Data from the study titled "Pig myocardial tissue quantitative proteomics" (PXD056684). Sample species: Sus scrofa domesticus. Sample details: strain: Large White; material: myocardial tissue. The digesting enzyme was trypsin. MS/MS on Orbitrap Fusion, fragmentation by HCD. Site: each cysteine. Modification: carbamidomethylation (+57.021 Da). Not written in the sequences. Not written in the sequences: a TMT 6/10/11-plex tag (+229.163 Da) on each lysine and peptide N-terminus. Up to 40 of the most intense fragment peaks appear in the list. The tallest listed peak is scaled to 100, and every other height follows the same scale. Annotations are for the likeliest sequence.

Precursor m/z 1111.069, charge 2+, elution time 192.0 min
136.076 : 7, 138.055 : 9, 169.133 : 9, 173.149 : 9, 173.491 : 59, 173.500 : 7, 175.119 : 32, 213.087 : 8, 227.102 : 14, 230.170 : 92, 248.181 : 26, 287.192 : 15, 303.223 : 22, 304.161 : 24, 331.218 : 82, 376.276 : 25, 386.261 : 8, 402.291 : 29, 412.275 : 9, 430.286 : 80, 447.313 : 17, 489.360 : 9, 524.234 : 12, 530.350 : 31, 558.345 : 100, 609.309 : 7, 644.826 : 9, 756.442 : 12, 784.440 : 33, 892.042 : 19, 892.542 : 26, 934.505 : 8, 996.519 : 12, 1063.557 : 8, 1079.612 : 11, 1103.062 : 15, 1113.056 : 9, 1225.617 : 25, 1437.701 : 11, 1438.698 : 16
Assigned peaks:
mz,ion
175.119,y1 +R
304.161,y2 +E
934.505,y8
1225.617,y11 +YGA
1437.701,y13 +PD
331.218,b1 +T
430.286,b2 +V
558.345,b3 +Q
784.440,b5 +PE
996.519,b7 +PD
412.275,b2-H2O
303.223,a1
402.291,a2
530.350,a3
756.442,a5
213.087,internal PD
227.102,internal PE
136.076,immonium Y
230.170,whole tag
1438.698,y13 13C
Putative peptide: TVQPEPDYGAAVAFLEER
Conf.: 90%
Calculated mass: 2220.1266 Da | Bond coverage: 8 of 17 | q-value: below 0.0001 | Observed mass: 2220.123 Da | Stretches of unproven order: P4-E5, P6-D7, Y8-A10, A11-E16